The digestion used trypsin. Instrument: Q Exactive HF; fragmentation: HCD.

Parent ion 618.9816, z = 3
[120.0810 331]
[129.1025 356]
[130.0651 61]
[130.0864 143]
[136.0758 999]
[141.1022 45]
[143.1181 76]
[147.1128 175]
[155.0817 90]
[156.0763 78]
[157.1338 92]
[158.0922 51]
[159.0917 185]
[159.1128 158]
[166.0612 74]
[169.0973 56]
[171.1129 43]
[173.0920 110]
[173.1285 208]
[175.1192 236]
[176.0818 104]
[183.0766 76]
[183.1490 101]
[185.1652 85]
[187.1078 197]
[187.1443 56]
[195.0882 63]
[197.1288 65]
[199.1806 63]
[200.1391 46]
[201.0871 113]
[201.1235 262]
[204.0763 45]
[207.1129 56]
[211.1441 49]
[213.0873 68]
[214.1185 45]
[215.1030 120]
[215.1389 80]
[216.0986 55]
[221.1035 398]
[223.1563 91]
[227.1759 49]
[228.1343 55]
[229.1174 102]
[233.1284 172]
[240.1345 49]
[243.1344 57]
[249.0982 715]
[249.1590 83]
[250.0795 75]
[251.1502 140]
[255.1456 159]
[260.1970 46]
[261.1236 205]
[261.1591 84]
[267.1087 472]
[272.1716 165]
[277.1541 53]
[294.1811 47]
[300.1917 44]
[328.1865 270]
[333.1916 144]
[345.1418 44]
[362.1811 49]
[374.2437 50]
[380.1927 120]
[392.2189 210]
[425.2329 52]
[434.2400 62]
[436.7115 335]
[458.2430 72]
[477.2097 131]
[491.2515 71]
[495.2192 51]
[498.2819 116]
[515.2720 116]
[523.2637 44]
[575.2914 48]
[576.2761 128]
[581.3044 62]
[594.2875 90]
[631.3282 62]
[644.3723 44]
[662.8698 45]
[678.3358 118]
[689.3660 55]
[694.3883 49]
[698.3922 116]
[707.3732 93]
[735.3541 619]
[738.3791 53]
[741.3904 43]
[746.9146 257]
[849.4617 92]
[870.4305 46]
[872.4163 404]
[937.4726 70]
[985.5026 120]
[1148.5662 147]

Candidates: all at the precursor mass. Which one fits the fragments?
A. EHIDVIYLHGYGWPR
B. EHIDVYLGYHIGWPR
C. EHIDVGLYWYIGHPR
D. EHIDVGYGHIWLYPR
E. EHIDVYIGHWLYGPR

Answer: A, EHIDVIYLHGYGWPR. b and y ions matched in the spectrum: 17 for A, 12 for B, 8 for C, 8 for D and 10 for E.

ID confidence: secure, 99%
Fragment ions: 175.1192 (y1), 272.1716 (y2), 515.2720 (y4), 678.3358 (y5), 735.3541 (y6), 872.4163 (y7), 436.7115 (y7++), 985.5026 (y8), 1148.5662 (y9), 631.3282 (y10++), 738.3791 (y12++), 267.1087 (b2), 380.1927 (b3), 495.2192 (b4), 594.2875 (b5), 707.3732 (b6), 870.4305 (b7), 158.0922 (y1-NH3), 255.1456 (y2-NH3), 249.0982 (b2-H2O), 362.1811 (b3-H2O), 477.2097 (b4-H2O), 576.2761 (b5-H2O), 689.3660 (b6-H2O), 187.1078 (internal DV-CO), 195.0882 (internal HG), 201.1235 (internal ID-CO), 215.1030 (internal DV), 223.1563 (internal HI-CO), 229.1174 (internal ID), 249.1590 (internal IY-CO), 251.1502 (internal HI), 277.1541 (internal IY), 328.1865 (internal IDV), 491.2515 (internal DVIY), 136.0758 (Y immonium), 159.0917 (W immonium)